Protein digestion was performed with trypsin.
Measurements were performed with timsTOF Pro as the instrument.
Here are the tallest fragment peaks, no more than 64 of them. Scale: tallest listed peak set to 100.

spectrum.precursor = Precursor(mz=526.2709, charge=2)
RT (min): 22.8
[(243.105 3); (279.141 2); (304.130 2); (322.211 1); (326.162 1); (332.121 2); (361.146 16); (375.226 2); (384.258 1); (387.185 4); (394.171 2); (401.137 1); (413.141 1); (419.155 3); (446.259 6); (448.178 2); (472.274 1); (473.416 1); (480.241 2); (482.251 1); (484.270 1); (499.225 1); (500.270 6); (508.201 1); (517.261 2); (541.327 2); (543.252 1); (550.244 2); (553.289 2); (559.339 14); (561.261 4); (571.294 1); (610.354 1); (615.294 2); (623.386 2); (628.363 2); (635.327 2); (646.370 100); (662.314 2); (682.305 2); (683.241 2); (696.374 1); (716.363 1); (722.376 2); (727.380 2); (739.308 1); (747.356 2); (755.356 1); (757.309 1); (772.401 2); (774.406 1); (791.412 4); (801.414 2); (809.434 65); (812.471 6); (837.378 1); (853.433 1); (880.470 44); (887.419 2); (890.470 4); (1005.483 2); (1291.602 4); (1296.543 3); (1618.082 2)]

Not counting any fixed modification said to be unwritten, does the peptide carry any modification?
No.

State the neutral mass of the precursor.
The value is 1050.527 Da, the product of (m/z − 1.00728) and 2.

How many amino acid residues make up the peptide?
Length: 10 residues.

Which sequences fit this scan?
1. GNAYSLADLK	0.99

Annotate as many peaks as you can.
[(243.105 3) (b3); (279.141 2) (unassigned); (304.130 2) (unassigned); (322.211 1) (unassigned); (326.162 1) (unassigned); (332.121 2) (unassigned); (361.146 16) (unassigned); (375.226 2) (y3); (384.258 1) (unassigned); (387.185 4) (internal SLAD); (394.171 2) (unassigned); (401.137 1) (unassigned); (413.141 1) (unassigned); (419.155 3) (unassigned); (446.259 6) (y4); (448.178 2) (unassigned); (472.274 1) (unassigned); (473.416 1) (unassigned); (480.241 2) (unassigned); (482.251 1) (unassigned); (484.270 1) (unassigned); (499.225 1) (unassigned); (500.270 6) (unassigned); (508.201 1) (unassigned); (517.261 2) (precursor-18^2); (541.327 2) (y5-18); (543.252 1) (unassigned); (550.244 2) (unassigned); (553.289 2) (unassigned); (559.339 14) (y5); (561.261 4) (unassigned); (571.294 1) (unassigned); (610.354 1) (unassigned); (615.294 2) (unassigned); (623.386 2) (unassigned); (628.363 2) (y6-18); (635.327 2) (unassigned); (646.370 100) (y6); (662.314 2) (unassigned); (682.305 2) (unassigned); (683.241 2) (unassigned); (696.374 1) (unassigned); (716.363 1) (unassigned); (722.376 2) (unassigned); (727.380 2) (unassigned); (739.308 1) (unassigned); (747.356 2) (unassigned); (755.356 1) (unassigned); (757.309 1) (unassigned); (772.401 2) (unassigned); (774.406 1) (unassigned); (791.412 4) (y7-18); (801.414 2) (unassigned); (809.434 65) (y7); (812.471 6) (unassigned); (837.378 1) (unassigned); (853.433 1) (unassigned); (880.470 44) (y8); (887.419 2) (b9-18); (890.470 4) (unassigned); (1005.483 2) (unassigned); (1291.602 4) (unassigned); (1296.543 3) (unassigned); (1618.082 2) (unassigned)]

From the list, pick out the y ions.
y3, y4, y5, y6, y7 and y8.

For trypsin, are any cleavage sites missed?
Zero missed sites.

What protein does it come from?
Glutathione peroxidase (PDIGIT_LOCUS5398, A0A9W4XPA6), residues 145 to 154.